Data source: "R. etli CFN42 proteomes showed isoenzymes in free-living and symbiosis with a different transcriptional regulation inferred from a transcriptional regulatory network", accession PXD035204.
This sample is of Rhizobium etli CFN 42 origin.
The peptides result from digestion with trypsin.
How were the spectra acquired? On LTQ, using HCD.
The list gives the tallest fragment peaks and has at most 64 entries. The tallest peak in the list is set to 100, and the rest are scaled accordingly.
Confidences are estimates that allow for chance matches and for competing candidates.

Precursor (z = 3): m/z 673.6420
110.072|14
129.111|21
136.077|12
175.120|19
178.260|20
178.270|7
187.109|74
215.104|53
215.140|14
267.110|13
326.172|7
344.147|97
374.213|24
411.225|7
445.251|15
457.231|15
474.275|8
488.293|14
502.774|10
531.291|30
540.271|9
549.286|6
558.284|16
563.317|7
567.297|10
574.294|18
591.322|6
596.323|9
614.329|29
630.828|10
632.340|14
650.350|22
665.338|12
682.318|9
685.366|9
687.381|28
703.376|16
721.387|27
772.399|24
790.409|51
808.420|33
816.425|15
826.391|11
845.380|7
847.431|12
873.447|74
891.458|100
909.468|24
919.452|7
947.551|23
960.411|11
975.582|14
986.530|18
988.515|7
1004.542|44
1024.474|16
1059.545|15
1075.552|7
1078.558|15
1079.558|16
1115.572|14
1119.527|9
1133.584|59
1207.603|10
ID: HIDTASGYDNEEGVGEGIR
ID confidence: 0.90
Alternative assignments: nothing close
Modified residues: none; Formula: C83H127N25O34; Monoisotopic mass: 2017.8977 Da; Error: +3.2 ppm; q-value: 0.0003; From protein: Probable oxidoreductase protein, aldo/keto reductase family (RHE_CH03966, Q2K375); Residues: 69-87
Interpreted peaks:
175.12 y1
531.29 y5
687.38 y7
816.43 y8
682.32 b7
845.38 b8
960.41 b9
110.07 imm(H)
136.08 imm(Y)